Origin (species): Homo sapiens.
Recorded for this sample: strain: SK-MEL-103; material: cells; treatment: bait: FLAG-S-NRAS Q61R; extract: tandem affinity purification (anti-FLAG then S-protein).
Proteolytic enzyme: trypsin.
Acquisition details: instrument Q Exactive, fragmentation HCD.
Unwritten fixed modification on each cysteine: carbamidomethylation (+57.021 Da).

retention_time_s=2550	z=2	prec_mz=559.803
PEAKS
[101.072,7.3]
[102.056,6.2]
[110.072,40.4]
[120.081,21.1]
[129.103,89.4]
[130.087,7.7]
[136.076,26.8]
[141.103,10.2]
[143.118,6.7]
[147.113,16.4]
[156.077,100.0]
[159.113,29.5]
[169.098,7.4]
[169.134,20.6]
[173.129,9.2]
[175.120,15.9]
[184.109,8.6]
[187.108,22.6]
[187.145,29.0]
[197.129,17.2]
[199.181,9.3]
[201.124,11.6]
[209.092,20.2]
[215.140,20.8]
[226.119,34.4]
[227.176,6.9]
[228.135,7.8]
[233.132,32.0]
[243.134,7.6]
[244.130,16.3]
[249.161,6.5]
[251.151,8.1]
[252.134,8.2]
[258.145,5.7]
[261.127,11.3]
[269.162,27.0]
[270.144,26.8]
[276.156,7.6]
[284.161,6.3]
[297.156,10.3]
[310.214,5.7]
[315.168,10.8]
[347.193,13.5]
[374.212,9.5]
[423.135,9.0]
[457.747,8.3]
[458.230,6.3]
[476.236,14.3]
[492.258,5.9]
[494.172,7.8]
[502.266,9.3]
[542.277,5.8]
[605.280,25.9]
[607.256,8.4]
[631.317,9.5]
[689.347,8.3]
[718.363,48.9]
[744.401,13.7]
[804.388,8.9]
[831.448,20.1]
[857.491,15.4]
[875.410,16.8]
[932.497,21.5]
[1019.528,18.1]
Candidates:
1. VSTLLEEAEK (confident)
Modified residues: none
Explained intensity: 36%
From protein: Myosin-10 (MYH10, P35580)
Location: 1292-1301
Taxon: Homo sapiens
Measured neutral mass: 1117.591 Da
Peptide ends: one end was not made by the enzyme
Assigned peaks: immonium E at 102.056, y1-H2O at 129.103, y1-NH3 at 130.087, y1 at 147.113, a2 at 159.113, b2-H2O at 169.098, b2 at 187.108, y2-H2O at 258.145, b3-H2O at 270.144, y2 at 276.156, y3 at 347.193, y8-H2O++ at 457.747, y4-H2O at 458.230, y4 at 476.236, y5 at 605.280, y6 at 718.363, y7 at 831.448, y8 at 932.497, y9 at 1019.528